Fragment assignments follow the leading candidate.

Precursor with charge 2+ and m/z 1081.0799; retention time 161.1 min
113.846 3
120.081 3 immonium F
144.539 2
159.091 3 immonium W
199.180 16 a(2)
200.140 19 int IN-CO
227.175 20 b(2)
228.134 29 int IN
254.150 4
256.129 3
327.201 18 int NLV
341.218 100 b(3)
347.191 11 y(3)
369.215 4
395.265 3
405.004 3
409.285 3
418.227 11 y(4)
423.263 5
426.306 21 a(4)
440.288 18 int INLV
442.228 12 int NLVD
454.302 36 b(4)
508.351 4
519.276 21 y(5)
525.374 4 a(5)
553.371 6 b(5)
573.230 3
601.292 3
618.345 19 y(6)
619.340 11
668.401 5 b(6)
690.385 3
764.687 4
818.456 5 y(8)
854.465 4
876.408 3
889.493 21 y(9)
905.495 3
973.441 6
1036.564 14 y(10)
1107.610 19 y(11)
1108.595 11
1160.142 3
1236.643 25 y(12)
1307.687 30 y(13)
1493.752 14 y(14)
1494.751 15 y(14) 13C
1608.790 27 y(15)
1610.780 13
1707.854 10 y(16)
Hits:
- LINLVDWAEAFATVVTAAEK (0.99)
Formula: C100H157N23O30 | Calculated monoisotopic mass: 2160.1467 Da | Share of listed intensity explained: 85% | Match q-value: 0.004 | Protein: Origin recognition complex subunit 3 (Orc3, Q9JK30) | Location: 646-665 | Species: Mus musculus | Cleavage: one end was not made by the enzyme | Order not shown by the fragments: T13-V14, A18-K20

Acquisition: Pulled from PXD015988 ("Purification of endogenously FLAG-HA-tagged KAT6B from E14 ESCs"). Source organism: Mus musculus. Recorded for this sample: strain: E14 embryonic stem cells; material: nuclear extract; genotype: endogenous N-terminal FLAG-HA-tagged Kat6b; treatment: FLAG affinity purification, bait KAT6B; extract: anti-FLAG pull-down eluate, in-gel trypsin digest. The digest was prepared with trypsin. The instrument was Orbitrap Fusion Lumos, and the fragmentation method was HCD.